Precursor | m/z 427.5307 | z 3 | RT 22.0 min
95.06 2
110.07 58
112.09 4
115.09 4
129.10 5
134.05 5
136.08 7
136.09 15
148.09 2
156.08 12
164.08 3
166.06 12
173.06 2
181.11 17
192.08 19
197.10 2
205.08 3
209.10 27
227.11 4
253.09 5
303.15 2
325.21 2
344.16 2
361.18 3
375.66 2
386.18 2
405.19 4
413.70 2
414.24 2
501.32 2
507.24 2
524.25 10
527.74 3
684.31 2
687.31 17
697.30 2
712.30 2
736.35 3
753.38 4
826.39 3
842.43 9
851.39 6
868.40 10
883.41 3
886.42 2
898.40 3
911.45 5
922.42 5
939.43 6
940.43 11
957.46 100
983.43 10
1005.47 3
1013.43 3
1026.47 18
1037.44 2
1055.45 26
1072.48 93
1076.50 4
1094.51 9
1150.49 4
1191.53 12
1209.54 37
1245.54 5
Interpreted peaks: y1 (134.05), y2 (205.08), y3 (361.18), y4 (524.25), y5 (687.31), y5^2 (344.16), y8 (957.46), y9 (1072.48), y10 (1209.54), b2 (209.10), b9 (1076.50), y6-NH3 (826.39), y6-NH3^2 (413.70), y7-NH3 (883.41), y8-NH3 (940.43), y9-NH3 (1055.45), y9-H2O^2 (527.74), y10-H2O (1191.53), a2 (181.11), DG internal (173.06), HD internal (253.09), DGGR internal (386.18), imm. H (110.07), imm. R-NH3 (112.09), imm. Y (136.08)
First choice: AHDGGRYYRAD
Certainty: 99%
Other possibilities: none found
Modified residues: none
Theoretical neutral mass: 1279.5694 Da
Backbone bonds with an ion: 8 of 10
Protein match: Collagen alpha-1(I) chain (COL1A1, P02452)
Position in protein: 1209-1219
Organism: Homo sapiens
Neutral mass: 1279.570 Da

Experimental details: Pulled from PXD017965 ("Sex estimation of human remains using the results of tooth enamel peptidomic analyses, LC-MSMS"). Sample source (organism): Homo sapiens. The study tests whether LC-MS/MS peptidomics of tooth enamel can estimate the sex of human remains by detecting X- and Y-chromosome amelogenin peptides. Teeth from 23 individuals of different archaeological age, preservation state and tooth generation (deciduous and permanent) were acid-etched and analysed. Two teeth were etched three times in succession; the others were etched once. The sample: material: tooth enamel (archaeological remains). Data were acquired on peptides that had not been treated with a protease. MS/MS acquired on Q Exactive.